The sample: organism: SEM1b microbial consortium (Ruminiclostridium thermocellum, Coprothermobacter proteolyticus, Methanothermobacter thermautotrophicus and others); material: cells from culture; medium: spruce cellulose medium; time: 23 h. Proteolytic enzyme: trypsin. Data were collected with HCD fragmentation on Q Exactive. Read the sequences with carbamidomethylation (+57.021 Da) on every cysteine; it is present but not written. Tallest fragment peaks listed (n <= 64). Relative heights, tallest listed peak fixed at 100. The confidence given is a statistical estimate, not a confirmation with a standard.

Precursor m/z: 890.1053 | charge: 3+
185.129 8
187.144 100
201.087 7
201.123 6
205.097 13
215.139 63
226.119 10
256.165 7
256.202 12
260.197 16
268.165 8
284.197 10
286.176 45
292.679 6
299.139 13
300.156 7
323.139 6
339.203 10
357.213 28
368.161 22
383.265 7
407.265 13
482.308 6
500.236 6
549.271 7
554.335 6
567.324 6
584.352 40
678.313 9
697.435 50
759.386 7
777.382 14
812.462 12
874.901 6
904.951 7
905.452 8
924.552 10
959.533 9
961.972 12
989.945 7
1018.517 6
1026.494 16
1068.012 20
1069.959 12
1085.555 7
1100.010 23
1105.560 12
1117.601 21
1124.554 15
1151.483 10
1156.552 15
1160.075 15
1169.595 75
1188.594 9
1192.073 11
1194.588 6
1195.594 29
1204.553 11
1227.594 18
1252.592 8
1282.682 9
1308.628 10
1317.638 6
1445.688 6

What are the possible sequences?
TLAAIM[Oxidation]ENYQREDGTFDIPQALR [0.99]

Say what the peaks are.
187.144 a2, 215.139 b2, 697.435 y6, 286.176 b3, 584.352 y5, 1195.594 y21-CH4SO^2+, 357.213 b4, 1100.010 y18^2+, 1117.601 y10, 1068.012 y18-CH4SO^2+, 1227.594 y21^2+, 1026.494 y17^2+, 1156.552 y19^2+, 1124.554 y19-CH4SO^2+, 1160.075 y20-CH4SO^2+, 961.972 y16^2+, 812.462 y7, 1192.073 y20^2+, 339.203 b4-H2O, 226.119 int. PQ, 959.533 y8, 185.129 int. LA, 905.452 y15^2+ isotope, 268.165 b3-H2O, 256.165 int. LAA, 904.951 y15^2+, 759.386 y13^2+, 292.679 y5^2+, 567.324 y5-NH3

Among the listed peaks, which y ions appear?
y5, y6, y7, y8, y10, y13, y15, y16, y17, y18, y19, y20 and y21.

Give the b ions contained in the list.
b2, b3 and b4.